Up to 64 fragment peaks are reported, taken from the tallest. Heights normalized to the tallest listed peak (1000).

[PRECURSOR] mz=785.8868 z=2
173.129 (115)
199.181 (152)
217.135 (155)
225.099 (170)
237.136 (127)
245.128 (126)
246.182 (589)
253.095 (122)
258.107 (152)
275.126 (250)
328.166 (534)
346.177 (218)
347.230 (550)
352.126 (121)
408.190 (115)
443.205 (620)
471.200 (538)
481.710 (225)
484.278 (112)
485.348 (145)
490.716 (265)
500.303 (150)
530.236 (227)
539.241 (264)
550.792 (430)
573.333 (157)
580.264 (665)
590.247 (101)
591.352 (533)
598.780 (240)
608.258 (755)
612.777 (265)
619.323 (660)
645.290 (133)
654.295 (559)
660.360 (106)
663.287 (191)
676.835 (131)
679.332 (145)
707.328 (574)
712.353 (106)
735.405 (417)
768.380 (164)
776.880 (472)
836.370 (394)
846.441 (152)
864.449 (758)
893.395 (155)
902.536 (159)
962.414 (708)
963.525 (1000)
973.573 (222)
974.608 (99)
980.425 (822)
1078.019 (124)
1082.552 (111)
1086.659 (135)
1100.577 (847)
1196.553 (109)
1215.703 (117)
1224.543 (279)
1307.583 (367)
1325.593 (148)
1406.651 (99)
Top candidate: FADHHVEGSPFTVK (prob. 99%)
Chemical formula: C72H103N19O21 | Calculated mass: 1569.7576 Da | Intensity explained: 85% | Bonds covered: 12 of 13 | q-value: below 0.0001
Fragment ions:
173.129 (115) unknown
199.181 (152) unknown
217.135 (155) internal PF-CO
225.099 (170) internal DH-CO
237.136 (127) internal HV
245.128 (126) internal PF
246.182 (589) y2
253.095 (122) internal DH
258.107 (152) unknown
275.126 (250) internal HH
328.166 (534) internal PFT-H2O
346.177 (218) internal PFT
347.230 (550) y3
352.126 (121) unknown
408.190 (115) unknown
443.205 (620) a4
471.200 (538) b4
481.710 (225) b9-H2O++
484.278 (112) unknown
485.348 (145) unknown
490.716 (265) b9++
500.303 (150) unknown
530.236 (227) b10-H2O++
539.241 (264) b10++
550.792 (430) y10++
573.333 (157) unknown
580.264 (665) a5
590.247 (101) b5-H2O
591.352 (533) y5
598.780 (240) unknown
608.258 (755) b5
612.777 (265) b11++
619.323 (660) y11++
645.290 (133) unknown
654.295 (559) b12-H2O++
660.360 (106) unknown
663.287 (191) unknown
676.835 (131) y12++
679.332 (145) a6
707.328 (574) b6
712.353 (106) y13++
735.405 (417) y7
768.380 (164) unknown
776.880 (472) parent-H2O++
836.370 (394) b7
846.441 (152) y8-H2O
864.449 (758) y8
893.395 (155) b8
902.536 (159) unknown
962.414 (708) b9-H2O
963.525 (1000) y9
973.573 (222) unknown
974.608 (99) unknown
980.425 (822) b9
1078.019 (124) unknown
1082.552 (111) unknown
1086.659 (135) unknown
1100.577 (847) y10
1196.553 (109) a11
1215.703 (117) unknown
1224.543 (279) b11
1307.583 (367) b12-H2O
1325.593 (148) b12
1406.651 (99) b13-H2O

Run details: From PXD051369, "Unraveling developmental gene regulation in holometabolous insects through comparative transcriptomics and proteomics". Sample from Bombyx mori. Recorded for this sample: material: whole animal; time: pupa, day 3 post-pupation; stage: pupa. Proteins were cut into peptides with trypsin. Data were collected with HCD fragmentation on Orbitrap Exploris 480.